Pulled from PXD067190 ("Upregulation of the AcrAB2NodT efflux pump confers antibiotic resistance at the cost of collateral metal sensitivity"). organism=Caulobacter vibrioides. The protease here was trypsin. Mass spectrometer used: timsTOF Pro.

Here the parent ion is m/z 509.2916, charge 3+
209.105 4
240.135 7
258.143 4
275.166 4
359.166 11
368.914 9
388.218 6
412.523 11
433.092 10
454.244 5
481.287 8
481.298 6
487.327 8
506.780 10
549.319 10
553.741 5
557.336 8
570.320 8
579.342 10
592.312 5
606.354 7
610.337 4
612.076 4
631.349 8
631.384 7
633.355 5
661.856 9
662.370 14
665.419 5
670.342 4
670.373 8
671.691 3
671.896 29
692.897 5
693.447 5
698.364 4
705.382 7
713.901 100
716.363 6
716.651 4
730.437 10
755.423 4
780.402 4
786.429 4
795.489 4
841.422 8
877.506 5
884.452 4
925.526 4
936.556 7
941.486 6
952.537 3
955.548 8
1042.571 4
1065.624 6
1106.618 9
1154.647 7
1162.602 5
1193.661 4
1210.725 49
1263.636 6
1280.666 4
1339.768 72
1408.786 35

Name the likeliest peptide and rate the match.
VSEVRPQVSGVIQK
Confidence: 98%

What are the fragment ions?
275.166 = y2; 487.327 = y4; 631.384 = y6; 730.437 = y7; 955.548 = y9; 1210.725 = y11; 1339.768 = y12; 713.901 = y13++; 258.143 = y2-NH3; 1408.786 = y13-H2O; 705.382 = y13-NH3++; 877.506 = b8-H2O; 481.287 = int. VRPQ